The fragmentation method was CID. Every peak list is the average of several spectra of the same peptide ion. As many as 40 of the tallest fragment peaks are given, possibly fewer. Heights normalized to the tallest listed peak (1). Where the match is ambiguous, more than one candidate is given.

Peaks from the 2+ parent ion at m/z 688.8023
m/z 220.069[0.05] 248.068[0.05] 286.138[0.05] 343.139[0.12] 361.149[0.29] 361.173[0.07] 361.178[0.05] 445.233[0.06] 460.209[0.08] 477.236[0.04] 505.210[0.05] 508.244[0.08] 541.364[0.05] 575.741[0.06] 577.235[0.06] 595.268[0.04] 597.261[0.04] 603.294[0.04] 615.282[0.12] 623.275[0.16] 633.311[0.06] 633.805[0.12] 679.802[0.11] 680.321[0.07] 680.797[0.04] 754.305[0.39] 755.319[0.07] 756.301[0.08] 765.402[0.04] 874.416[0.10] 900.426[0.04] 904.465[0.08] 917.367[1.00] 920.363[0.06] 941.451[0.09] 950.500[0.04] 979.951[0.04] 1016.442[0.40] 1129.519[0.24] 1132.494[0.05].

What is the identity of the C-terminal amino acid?
R, that is, arginine.

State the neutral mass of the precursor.
1375.590 Da [(m/z − 1.00728) × 2].

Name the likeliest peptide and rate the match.
C(+57.02)SLVYMDFEGR
Confidence: 0.99

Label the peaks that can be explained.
{"917.367": "y7+", "754.305": "b6+", "361.149": "b3+", "1129.519": "y9+", "623.275": "b5+", "343.139": "b3-H2O+", "460.209": "b4+", "508.244": "y4+", "755.319": "b6+ 13C", "361.178": "y3+", "220.069": "a2+", "248.068": "b2+"}

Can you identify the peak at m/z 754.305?
The ion b6+ gives the peak at m/z 754.305; it corresponds to the first 6 residues (CSLVYM), charge 1+.

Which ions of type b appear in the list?
b2, b3, b4, b5 and b6.

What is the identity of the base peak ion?
m/z 917.367: y7+, the last 7 residues (YMDFEGR), charge 1+.